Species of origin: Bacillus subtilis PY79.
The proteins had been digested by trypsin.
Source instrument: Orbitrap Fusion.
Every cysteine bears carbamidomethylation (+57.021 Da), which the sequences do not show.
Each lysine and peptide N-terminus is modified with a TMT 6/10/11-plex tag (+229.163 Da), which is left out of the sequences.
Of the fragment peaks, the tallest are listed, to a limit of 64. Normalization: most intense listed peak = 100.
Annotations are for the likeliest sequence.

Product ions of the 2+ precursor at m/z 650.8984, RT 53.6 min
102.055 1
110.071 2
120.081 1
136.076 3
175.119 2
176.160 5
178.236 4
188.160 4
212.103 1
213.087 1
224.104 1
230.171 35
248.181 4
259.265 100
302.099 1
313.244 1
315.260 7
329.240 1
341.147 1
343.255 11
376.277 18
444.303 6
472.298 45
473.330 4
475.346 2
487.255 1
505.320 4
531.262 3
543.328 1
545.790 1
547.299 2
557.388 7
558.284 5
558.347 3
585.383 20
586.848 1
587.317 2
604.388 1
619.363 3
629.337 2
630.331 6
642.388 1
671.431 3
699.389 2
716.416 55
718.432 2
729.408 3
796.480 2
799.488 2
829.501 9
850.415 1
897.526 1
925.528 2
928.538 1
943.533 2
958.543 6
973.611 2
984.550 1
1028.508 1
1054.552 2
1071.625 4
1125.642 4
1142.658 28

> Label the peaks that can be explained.
y1 +K at 376.28 | y2 +E at 505.32 | y3 +N at 619.36 | y4 +P at 716.42 | y5 +I at 829.50 | y6 +E at 958.54 | b1 +L at 343.26 | b2 +E at 472.30 | b3 +I at 585.38 | b5 +PN at 796.48 | b6 +E at 925.53 | y4-NH3 at 699.39 | a1 at 315.26 | a2 at 444.30 | a3 at 557.39 | a6 at 897.53 | precursor-NH3 2+ at 642.39 | internal PN at 212.10 | internal PNE at 341.15 | immonium E at 102.06 | intact tag at 230.17

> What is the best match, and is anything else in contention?
1. LEIPNEK | confident

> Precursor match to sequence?
By calculation the m/z is 650.8975, which means an error of +1.4 ppm.

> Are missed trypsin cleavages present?
Zero missed sites.

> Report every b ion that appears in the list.
b1, b2, b3, b5 and b6.

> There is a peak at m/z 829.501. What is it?
The peak at m/z 829.501 comes from y5, that is, the last 5 residues (IPNEK), charge 1+.